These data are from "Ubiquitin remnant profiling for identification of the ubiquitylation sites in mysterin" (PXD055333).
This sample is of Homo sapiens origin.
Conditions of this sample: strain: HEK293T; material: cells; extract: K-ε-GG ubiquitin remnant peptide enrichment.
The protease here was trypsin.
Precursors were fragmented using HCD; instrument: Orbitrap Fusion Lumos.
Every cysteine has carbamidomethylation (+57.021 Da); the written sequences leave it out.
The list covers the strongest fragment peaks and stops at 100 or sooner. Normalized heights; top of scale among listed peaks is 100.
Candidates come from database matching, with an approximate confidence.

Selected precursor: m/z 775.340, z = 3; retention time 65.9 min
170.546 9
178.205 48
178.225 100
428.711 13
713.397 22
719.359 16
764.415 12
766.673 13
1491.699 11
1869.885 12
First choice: DK[GG]YMTETWDPSHAPDNFR [low, 60%]
Measured neutral mass: 2322.998 Da
What each peak is: 719.359 y6 | 428.711 y7 2+